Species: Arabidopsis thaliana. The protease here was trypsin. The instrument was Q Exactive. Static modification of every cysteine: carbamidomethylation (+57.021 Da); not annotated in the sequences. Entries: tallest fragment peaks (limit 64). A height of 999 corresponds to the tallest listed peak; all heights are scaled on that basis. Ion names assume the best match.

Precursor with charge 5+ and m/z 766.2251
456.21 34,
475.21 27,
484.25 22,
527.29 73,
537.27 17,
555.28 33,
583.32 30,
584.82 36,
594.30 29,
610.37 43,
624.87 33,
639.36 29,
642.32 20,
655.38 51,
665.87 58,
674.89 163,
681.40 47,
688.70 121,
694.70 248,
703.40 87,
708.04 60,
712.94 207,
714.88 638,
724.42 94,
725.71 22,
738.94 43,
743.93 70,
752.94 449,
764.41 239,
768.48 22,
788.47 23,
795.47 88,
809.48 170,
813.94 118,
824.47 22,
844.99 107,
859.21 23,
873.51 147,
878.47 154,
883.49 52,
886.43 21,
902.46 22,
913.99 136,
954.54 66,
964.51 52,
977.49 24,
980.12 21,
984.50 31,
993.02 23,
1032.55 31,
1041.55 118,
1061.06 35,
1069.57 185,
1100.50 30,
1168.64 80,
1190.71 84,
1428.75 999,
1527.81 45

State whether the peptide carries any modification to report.
No reportable modification.

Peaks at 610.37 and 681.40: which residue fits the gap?
The step is 71.03; alanine (A) has residue mass 71.04 and matches it.

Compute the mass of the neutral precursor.
3826.089 Da [(m/z − 1.00728) × 5].

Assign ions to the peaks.
456.21 is int. PGTAE, 527.29 is y5, 555.28 is int. PGTAEV, 584.82 is y11++, 610.37 is b5, 639.36 is b12++, 655.38 is y6, 665.87 is b13-H2O++, 674.89 is b13++, 681.40 is b6, 694.70 is y20+++, 714.88 is y13++, 724.42 is b14++, 743.93 is b15-H2O++, 752.94 is b15++, 764.41 is y14++, 768.48 is y7, 809.48 is b16++, 813.94 is y15++, 844.99 is b17++, 873.51 is b18++, 878.47 is y16++, 883.49 is y8, 913.99 is y17++, 954.54 is y9, 964.51 is y18++, 984.50 is y19-NH3++, 993.02 is y19++, 1032.55 is y20-H2O++, 1041.55 is y20++, 1061.06 is y21-H2O++, 1069.57 is y10, 1168.64 is y11, 1190.71 is b11, 1428.75 is y13, 1527.81 is y14

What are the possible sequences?
LFIVHAKPNAVSAVGLAGPGTAEVVPYVDADLKHTAAK
Confidence in the match: confident, 99%

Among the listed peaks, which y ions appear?
y5, y6, y7, y8, y9, y10, y11, y13, y14, y15, y16, y17, y18, y19 and y20.

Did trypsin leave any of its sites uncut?
Yes, 1; the enzyme did not cut after K33.

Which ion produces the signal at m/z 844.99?
m/z 844.99: b17++, the first 17 residues (LFIVHAKPNAVSAVGLA), charge 2+.